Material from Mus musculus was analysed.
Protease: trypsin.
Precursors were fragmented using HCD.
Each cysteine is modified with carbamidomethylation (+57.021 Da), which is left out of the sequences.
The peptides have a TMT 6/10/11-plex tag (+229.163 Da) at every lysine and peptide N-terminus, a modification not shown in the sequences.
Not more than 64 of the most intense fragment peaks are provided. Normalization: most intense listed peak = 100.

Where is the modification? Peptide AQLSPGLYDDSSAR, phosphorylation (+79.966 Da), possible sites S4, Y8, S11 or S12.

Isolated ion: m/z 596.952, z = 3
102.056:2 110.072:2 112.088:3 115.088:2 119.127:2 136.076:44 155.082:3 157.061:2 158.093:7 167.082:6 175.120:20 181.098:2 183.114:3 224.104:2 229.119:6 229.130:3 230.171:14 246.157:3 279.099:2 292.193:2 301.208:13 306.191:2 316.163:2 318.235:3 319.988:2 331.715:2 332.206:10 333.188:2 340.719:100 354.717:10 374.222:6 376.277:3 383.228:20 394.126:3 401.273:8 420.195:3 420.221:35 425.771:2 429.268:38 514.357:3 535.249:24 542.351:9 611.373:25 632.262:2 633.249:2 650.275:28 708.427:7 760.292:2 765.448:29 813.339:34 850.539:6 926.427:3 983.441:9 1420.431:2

The modification sits at S4, so the peptide is AQLS[Phospho]PGLYDDSSAR. S4, not Y8, is consistent with y7 at 813.339, y8 at 926.427 and y9 at 983.441. Compatible with y4 at 420.221, y6 at 650.275 and y7 at 813.339: S4. Not compatible: S11. Agreement with y4 at 420.221, y6 at 650.275 and y7 at 813.339 is found for S4 but not for S12.

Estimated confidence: 99%
Ions assigned: imm. R-NH3 (112.088), imm. Y (136.076), PG internal (155.082), y1-NH3 (158.093), y1 (175.120), y2-NH3 (229.130), cleaved tag (230.171), y2 (246.157), YD internal (279.099), b1 (301.208), y3-NH3 (316.163), y3 (333.188), YDD internal (394.126), a2 (401.273), y4 (420.221), b2 (429.268), a3 (514.357), y5 (535.249), b3 (542.351), b4-H3PO4 (611.373), y6-H2O (632.262), y6-NH3 (633.249), y6 (650.275), b5-H3PO4 (708.427), b6-H3PO4 (765.448), y7 (813.339), y8 (926.427), y9 (983.441)